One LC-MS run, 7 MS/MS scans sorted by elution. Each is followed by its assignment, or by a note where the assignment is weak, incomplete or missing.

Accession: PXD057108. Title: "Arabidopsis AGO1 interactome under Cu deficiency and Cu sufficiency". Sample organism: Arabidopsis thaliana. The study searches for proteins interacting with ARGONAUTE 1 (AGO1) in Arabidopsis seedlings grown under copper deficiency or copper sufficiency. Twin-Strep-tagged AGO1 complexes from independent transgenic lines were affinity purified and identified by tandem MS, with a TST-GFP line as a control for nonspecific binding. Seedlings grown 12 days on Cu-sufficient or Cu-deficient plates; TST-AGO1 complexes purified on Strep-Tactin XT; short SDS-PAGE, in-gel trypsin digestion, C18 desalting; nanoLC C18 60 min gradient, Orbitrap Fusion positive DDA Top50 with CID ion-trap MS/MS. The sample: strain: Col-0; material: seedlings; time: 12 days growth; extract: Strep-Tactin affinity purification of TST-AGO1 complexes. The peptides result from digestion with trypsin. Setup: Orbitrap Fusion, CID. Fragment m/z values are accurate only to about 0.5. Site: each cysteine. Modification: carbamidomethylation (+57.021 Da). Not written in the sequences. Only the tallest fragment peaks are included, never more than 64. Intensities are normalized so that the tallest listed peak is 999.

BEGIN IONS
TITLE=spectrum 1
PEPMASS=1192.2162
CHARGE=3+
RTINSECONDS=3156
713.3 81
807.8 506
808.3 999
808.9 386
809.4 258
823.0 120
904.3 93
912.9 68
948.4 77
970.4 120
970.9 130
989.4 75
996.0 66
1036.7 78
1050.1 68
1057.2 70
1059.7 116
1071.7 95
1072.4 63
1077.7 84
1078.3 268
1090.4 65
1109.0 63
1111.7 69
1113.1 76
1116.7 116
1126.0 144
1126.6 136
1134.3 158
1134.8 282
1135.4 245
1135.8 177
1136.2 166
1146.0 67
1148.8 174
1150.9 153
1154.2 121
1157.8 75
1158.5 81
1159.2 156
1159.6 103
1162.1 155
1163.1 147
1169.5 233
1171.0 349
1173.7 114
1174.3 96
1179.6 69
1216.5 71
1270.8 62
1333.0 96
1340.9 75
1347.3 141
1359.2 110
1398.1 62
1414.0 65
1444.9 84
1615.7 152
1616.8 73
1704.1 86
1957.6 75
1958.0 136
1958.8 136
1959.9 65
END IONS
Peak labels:
* 948.4 = y10
* 1615.7 = y17
* 808.3 = y17^2
* 1171.0 = y24^2
* 1398.1 = y28^2
* 989.4 = b10
* 1958.0 = b19
* 1162.1 = y24-H2O^2
* 970.9 = y20^2 or b19-H2O^2
* 1616.8 = y17 isotope
* 1958.8 = b19 isotope
Candidate peptides:
* GSGVYNLSNPNEQTGNPEVPPISASDDGGEAAASN[+0.9840]R isolated at M+2 (low)

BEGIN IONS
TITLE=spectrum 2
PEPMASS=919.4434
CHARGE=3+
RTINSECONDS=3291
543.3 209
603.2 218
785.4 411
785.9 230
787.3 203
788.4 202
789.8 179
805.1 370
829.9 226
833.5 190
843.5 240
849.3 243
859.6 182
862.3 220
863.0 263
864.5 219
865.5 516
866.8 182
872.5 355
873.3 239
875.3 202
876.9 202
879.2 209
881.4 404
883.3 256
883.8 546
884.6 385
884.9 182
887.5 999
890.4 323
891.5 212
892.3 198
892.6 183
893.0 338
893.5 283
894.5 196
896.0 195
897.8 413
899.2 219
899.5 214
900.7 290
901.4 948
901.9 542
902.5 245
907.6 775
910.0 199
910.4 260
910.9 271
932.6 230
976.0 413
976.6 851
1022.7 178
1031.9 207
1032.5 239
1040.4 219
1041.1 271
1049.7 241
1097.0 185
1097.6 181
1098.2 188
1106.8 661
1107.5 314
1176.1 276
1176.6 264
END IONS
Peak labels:
* 603.2 = y6
* 865.5 = y8 +YV
* 883.8 = y16^2
* 932.6 = y17^2 +P
* 976.0 = y18^2 +S
* 1176.1 = y22^2
* 787.3 = b8-H2O
Candidate peptides:
* AGEM[+15.9949]GTLESPDDESIKTLYVGGLNSR isolated at M+1 (fairly high)

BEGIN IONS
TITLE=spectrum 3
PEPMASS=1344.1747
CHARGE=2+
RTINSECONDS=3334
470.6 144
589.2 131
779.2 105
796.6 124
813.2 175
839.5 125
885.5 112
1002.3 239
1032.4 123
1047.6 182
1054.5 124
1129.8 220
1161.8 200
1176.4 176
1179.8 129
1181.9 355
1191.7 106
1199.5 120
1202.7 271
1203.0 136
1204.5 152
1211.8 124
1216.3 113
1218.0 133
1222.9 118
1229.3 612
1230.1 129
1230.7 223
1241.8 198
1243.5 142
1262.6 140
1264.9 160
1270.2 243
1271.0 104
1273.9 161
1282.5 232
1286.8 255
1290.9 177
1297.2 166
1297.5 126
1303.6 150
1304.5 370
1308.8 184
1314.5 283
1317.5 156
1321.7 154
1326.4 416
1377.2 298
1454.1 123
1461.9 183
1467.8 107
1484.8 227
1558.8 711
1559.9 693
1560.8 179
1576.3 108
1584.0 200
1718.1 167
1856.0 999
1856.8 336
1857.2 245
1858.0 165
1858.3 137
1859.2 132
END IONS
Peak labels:
* 1202.7 = y11
* 1558.8 = y15
* 1856.0 = y18 +PTV
* 1484.8 = b15
* 1467.8 = b15-NH3
* 1559.9 = y15 isotope
Candidate peptides:
* ETMKNAGVPTVPGSDGLLQSTEEAVR isolated at M+1 (fairly high)

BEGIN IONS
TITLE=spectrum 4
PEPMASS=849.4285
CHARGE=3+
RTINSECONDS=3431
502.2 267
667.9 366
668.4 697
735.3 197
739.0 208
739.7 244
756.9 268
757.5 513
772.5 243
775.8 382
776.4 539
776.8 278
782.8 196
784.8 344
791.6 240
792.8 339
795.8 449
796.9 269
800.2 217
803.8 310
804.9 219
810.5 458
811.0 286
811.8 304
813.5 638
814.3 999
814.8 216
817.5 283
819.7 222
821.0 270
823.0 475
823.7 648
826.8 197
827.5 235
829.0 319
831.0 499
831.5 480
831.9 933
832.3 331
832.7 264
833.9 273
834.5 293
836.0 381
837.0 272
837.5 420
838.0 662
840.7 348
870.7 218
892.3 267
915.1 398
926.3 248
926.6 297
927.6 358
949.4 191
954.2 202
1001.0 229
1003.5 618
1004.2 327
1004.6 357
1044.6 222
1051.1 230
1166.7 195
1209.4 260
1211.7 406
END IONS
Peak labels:
* 735.3 = y6
* 1003.5 = y9 +PGN
* 1166.7 = y10 +Y
* 667.9 = y12^2 +PA
* 810.5 = y15^2 +PST
* 1209.4 = y22^2
* 827.5 = b7
* 926.6 = b8 +V
Candidate peptides:
* KSFFDDSVPSTPAYPGNLFAEKK isolated at M+1 (medium)

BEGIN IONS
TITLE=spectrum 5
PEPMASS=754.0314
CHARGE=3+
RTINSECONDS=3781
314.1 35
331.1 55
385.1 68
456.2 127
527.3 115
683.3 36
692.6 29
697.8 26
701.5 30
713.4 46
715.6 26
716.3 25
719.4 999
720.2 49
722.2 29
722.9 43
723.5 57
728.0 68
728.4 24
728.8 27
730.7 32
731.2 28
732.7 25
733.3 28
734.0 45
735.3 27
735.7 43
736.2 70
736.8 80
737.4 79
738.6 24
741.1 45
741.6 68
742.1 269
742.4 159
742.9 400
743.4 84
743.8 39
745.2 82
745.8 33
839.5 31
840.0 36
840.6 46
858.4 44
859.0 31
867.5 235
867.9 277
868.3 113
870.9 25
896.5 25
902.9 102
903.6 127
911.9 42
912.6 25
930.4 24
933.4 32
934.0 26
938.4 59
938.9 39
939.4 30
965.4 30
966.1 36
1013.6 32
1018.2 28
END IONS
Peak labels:
* 331.1 = y3 +SPK
* 742.9 = y8
* 867.9 = y19^2
* 902.9 = y20^2 +A
* 456.2 = b5
* 527.3 = b6 +A
Candidate peptides:
* [+42.0106]-AEAAAAGDGAVFGEGDSAAVVASPK (low)

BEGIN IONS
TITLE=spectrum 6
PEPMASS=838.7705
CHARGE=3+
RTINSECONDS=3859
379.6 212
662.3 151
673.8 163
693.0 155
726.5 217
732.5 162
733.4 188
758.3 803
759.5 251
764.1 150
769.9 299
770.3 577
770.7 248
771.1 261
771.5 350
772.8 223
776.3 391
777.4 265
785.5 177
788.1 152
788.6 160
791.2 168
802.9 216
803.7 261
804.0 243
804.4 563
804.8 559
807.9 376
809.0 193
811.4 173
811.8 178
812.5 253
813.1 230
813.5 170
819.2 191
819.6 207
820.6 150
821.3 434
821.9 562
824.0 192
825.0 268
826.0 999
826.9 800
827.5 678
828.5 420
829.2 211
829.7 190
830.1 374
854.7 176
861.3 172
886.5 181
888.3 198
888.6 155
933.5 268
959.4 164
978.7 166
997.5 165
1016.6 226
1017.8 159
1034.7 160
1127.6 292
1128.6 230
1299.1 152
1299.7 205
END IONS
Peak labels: nothing assigned
Candidate peptides: none found

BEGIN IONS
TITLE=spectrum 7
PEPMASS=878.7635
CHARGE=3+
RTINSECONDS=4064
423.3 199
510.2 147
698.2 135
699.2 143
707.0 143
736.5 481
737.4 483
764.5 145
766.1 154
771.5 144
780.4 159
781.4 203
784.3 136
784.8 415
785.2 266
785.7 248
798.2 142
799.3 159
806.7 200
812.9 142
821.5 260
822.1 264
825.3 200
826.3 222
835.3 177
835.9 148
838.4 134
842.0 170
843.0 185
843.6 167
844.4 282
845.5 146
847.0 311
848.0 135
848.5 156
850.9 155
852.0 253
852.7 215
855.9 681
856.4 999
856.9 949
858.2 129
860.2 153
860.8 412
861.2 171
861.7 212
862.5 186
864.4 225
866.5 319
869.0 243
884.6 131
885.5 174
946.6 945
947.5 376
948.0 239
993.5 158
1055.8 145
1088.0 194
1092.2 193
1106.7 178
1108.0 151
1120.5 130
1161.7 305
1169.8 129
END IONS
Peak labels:
* 736.5 = y6
* 946.6 = y8 +PL
* 821.5 = y13^2
* 885.5 = y14^2 +Q
* 423.3 = b3 +FFQ
* 510.2 = b4 +S
* 864.4 = b7 +PEQ
* 1120.5 = b9 +QQ
* 707.0 = b11^2 +YE
* 780.4 = b12^2 +F
* 844.4 = b13^2 +Q
* 1092.2 = b18^2
* 947.5 = y8 isotope
Candidate peptides:
* FFQSPEQQQYEFQPLPTSYLR isolated at M+1 (fairly high)